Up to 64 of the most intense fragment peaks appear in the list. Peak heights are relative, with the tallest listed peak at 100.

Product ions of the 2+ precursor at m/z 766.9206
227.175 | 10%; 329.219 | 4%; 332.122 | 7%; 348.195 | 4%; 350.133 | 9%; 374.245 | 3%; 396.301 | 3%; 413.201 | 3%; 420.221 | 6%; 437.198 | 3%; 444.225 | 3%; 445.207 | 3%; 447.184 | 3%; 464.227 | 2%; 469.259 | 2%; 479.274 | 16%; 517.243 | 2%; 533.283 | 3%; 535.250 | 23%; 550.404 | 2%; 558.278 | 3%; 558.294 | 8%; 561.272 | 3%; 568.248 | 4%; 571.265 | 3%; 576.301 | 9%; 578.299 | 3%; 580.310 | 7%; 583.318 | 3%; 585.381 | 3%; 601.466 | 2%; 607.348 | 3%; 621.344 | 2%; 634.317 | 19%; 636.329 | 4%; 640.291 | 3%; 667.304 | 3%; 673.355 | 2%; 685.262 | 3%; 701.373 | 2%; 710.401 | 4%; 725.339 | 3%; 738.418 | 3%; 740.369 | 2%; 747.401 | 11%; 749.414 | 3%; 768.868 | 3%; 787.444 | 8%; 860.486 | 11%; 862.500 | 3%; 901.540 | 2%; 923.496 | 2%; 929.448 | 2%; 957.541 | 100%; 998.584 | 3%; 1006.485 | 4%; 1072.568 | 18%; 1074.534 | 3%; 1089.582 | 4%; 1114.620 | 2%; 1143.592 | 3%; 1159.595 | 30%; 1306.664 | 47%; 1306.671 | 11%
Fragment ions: y3+ +SWK (420.221); y4+ +D (535.250); y5+ +V (634.317); y6+ +I (747.401); y7+ +I (860.486); y8+ +P (957.541); y8++ (479.274); y9+ +D (1072.568); y10+ +S (1159.595); y10++ (580.310); y11+ +F (1306.664); b2+ +LI (227.175); b3+ +F (374.245); b5+ +SD (576.301); b6+ +P (673.355); b9+ +IIV (998.584); y4-H2O+ (517.243); y12-H2O++ (701.373); b5-H2O+ (558.294); internal-FSD-H2O (332.122); internal-FSD (350.133); internal-SDPI (413.201); internal-FSDP (447.184)
First choice: LIFSDPIIVDSWK
Chance of being right: 0.99
Other candidates: nothing close
PTMs: none | Calculated monoisotopic mass: 1531.8286 Da | Precursor error: -1.3 ppm | Share of listed intensity explained: 73% | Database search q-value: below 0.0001 | Protein's organism: Flavobacterium johnsoniae | Neutral mass: 1531.827 Da | Residues the ladder does not order: S11-K13

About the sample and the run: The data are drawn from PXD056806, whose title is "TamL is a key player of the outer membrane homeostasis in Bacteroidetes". Sample: Flavobacterium johnsoniae. The sample: medium: CYE medium. Proteolytic enzyme: trypsin. Data were collected on timsTOF Pro.